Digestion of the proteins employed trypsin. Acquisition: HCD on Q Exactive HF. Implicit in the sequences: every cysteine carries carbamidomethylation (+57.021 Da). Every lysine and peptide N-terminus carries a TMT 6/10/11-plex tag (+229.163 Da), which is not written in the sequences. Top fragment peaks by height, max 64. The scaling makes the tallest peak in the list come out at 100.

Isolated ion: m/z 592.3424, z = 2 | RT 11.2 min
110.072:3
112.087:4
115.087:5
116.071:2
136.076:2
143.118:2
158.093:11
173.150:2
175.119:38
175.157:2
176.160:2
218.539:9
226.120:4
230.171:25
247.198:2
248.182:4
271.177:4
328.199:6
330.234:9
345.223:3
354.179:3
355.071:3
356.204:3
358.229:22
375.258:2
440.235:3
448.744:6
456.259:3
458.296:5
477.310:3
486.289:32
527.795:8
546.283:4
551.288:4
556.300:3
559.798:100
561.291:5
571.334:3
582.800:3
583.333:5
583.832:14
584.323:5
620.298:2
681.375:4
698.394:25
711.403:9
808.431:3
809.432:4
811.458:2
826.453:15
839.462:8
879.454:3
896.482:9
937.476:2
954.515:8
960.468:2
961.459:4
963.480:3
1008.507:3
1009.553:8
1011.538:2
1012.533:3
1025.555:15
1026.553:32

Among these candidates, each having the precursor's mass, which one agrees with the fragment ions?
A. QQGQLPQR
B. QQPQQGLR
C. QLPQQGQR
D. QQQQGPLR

Best fit: B
Count of matched b and y ions: 6 for A, 11 for B, 4 for C and 7 for D.

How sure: high, 99%
Fragment ions:
- Imm-R-NH3, 112.09
- y1-NH3, 158.09
- y1, 175.12
- internal-QP, 226.12
- cleaved tag, 230.17
- y2-NH3, 271.18
- y3-NH3, 328.20
- a1, 330.23
- y3, 345.22
- internal-QPQ, 354.18
- b1, 358.23
- y4-NH3, 456.26
- a2, 458.30
- b2, 486.29
- b3, 583.33
- p-NH3²⁺, 583.83
- y5-NH3, 584.32
- y6-NH3, 681.38
- y6, 698.39
- b4, 711.40
- y7-NH3, 809.43
- a5, 811.46
- y7, 826.45
- b5, 839.46
- b6-NH3, 879.45
- b6, 896.48
- b7, 1009.55